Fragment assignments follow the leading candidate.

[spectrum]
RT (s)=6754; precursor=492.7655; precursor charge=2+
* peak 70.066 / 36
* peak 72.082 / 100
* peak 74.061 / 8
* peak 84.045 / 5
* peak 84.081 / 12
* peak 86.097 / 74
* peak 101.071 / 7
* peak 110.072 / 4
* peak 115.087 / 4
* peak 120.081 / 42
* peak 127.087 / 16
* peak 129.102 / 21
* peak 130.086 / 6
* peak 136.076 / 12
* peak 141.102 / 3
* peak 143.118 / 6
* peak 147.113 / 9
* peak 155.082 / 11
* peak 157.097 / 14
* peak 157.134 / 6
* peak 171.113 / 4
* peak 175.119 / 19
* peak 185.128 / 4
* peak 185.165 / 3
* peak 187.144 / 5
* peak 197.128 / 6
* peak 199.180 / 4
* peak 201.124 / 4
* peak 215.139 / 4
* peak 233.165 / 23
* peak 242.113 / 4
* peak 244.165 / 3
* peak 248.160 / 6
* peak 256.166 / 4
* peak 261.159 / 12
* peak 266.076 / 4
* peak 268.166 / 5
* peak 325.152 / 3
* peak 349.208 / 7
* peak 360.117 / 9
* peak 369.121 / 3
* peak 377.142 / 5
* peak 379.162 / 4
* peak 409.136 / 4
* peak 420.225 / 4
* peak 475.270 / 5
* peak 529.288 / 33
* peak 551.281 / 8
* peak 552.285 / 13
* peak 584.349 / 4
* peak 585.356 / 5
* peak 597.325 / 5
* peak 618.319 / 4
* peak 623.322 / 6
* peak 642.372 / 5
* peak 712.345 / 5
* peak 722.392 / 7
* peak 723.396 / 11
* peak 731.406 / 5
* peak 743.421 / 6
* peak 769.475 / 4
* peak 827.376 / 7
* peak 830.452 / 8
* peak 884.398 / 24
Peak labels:
- 86.097: imm L/I
- 70.066: imm P
- 529.288: y4
- 175.119: y1
- 127.087: a2
- 155.082: b2
- 830.452: y7
- 74.061: imm T
- 743.421: y6
- 642.372: y5
- 242.113: b3
- 325.152: b4-H2O
Best candidate: GPSTLPAWR
Chance of being right: 98%
Alternative assignments: nothing close
PTMs: none
Formula: C45H69N13O12
Bonds covered: 5 of 8
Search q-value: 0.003
Neutral mass: 983.516 Da
Order not fixed by the main ion series: G1-P2, P6-W8

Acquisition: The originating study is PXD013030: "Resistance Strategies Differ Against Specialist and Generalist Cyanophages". The sample: organism: Synechococcus; treatment: cyanophage infection. Digested with trypsin. MS2 spectra: HCD, acquired on Q Exactive.